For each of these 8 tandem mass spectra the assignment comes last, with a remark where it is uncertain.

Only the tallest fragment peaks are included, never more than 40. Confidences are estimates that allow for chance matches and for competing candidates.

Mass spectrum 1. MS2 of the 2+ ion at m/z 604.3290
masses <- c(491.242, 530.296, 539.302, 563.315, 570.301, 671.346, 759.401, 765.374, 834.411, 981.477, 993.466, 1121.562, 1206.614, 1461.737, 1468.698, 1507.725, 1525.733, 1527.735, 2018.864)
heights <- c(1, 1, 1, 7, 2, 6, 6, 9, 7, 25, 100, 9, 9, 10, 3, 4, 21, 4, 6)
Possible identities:
#1 ILFYTGQTHK: 90%
Ion assignments: 491.242 = y8(2+), 570.301 = y5, 671.346 = y6, 834.411 = y7, 981.477 = y8

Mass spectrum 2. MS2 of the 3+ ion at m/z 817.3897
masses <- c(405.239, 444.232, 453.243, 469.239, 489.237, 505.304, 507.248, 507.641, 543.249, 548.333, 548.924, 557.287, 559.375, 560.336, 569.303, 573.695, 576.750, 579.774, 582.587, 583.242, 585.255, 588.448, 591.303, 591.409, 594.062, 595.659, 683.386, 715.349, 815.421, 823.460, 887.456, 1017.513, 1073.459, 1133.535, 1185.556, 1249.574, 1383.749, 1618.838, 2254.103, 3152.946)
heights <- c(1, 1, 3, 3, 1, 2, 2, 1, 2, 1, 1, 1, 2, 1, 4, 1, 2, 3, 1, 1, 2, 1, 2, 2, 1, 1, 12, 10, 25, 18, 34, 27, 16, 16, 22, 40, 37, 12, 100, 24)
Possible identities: no reliable match

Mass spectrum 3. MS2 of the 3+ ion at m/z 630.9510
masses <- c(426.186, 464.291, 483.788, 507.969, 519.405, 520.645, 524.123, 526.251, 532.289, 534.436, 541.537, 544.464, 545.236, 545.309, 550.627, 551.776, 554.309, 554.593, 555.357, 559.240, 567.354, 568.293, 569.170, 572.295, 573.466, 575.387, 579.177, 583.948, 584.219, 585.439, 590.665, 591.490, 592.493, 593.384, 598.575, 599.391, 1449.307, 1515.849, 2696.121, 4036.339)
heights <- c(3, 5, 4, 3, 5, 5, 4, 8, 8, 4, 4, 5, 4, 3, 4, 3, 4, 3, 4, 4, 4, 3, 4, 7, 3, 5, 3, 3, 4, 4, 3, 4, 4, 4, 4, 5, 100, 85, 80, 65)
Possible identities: no peptide assigned

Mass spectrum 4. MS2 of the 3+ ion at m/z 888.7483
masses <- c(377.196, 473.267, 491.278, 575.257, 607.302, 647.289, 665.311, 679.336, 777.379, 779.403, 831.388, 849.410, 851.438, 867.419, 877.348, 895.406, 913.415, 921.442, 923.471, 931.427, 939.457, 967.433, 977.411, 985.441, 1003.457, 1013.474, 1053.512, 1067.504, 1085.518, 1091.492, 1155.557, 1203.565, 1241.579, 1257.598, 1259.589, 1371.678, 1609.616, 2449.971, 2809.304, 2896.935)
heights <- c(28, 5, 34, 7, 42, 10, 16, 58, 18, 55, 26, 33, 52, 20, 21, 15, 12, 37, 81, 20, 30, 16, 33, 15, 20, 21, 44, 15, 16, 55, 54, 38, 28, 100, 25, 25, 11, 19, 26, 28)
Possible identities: no confident match

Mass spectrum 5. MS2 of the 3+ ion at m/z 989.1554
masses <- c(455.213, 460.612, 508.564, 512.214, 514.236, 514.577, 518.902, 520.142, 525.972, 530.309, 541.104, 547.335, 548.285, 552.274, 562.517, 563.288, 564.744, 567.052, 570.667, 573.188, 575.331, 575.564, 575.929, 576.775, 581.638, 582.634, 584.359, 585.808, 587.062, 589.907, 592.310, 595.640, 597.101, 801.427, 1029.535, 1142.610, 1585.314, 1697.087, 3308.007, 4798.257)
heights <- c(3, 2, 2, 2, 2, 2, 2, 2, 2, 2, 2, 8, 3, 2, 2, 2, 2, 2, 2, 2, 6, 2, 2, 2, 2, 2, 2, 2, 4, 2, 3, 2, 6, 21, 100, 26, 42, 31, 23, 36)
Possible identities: no reliable match

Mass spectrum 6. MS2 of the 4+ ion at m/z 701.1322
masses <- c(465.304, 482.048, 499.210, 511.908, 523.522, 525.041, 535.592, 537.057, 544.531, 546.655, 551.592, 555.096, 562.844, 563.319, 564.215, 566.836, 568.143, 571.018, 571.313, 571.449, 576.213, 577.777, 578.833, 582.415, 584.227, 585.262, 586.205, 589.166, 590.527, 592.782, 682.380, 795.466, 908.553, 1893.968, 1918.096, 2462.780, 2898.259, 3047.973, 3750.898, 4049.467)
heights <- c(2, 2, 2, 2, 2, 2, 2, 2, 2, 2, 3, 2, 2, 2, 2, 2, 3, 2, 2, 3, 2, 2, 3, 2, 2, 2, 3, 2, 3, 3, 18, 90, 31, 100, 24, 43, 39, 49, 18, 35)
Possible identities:
#1 KEDLPVLLPTDVEFTGKGESPLTTSK: 30%
Ion assignments: 682.380 = b6, 795.466 = b7, 908.553 = b8, 1893.968 = y18

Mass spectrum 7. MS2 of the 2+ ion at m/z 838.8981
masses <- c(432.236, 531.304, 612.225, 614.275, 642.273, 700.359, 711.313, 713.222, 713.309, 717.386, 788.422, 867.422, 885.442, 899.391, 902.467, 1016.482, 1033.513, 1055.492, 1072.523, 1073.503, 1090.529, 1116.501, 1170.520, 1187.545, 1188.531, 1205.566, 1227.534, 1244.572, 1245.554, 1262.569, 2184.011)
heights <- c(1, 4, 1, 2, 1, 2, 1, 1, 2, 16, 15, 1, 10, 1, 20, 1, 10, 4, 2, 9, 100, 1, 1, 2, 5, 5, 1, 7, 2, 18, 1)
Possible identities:
#1 EESIQNMQIQVDDK: 35%
Ion assignments: 700.359 = y6-NH3, 717.386 = y6, 1055.492 = b9-H2O, 1072.523 = y9-H2O, 1073.503 = b9, 1090.529 = y9

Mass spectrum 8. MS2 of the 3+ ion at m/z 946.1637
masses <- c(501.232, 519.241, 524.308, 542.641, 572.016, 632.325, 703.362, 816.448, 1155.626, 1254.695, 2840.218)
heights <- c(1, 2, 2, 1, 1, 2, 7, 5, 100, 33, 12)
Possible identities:
#1 TEMLSTDLGVATSYIVPEILAIEENK: 60%
Ion assignments: 501.232 = y4-H2O, 519.241 = y4, 524.308 = internal PEILA, 632.325 = y5, 703.362 = y6, 816.448 = y7, 1155.626 = y10, 1254.695 = y11

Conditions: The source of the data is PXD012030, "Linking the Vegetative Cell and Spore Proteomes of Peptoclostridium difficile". The sample was prepared from Clostridioides difficile 630. Bead-beating lysis, reduction/alkylation, Lys-C/trypsin digestion, C18 desalting, ZIC-HILIC fractionation into 10 fractions; nanoLC C18 (120 min gradient) on Apex Ultra 7 T FT-ICR, data-dependent MS/MS; 15N metabolic labelling of vegetative cells. Experimental condition: strain: 630; method: 15N metabolic labelling; ZIC-HILIC fractionation; nanoLC FT-ICR MS/MS. The proteins were cleaved with trypsin.